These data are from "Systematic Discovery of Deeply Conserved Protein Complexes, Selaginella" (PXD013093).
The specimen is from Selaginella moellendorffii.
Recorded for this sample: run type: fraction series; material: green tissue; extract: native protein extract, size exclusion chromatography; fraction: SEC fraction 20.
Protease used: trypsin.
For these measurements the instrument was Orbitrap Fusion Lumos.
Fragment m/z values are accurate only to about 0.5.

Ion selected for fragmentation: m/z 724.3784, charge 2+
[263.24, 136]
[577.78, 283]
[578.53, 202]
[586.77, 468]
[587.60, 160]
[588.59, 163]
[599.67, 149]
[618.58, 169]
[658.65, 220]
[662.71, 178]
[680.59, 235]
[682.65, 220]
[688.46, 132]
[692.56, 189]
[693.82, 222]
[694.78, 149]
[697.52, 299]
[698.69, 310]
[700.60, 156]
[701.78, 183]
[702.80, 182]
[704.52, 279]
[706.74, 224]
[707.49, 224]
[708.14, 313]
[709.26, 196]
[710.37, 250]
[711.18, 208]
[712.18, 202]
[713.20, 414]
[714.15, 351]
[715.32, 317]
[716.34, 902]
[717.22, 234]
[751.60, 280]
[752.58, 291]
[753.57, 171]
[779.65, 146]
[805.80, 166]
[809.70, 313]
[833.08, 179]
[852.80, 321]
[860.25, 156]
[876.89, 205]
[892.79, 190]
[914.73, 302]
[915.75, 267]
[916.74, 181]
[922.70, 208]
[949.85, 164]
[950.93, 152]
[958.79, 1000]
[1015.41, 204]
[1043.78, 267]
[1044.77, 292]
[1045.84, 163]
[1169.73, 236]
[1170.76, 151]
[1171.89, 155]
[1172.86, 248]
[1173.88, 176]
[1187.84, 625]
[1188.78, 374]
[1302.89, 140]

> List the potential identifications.
YLQEYYSQILK (confident, 98%)

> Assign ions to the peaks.
y5 = 588.59, y6 = 751.60, y7 = 914.73, y8 = 1043.78, y9 = 1171.89, y9^2 = 586.77, b5 = 697.52

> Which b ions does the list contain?
b5.

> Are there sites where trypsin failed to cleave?
No site was missed.

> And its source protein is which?
NmrA-like domain-containing protein (SELMODRAFT_235693, D8T0I5), residues 302 to 312; the same sequence is also encoded elsewhere (other genes: 1).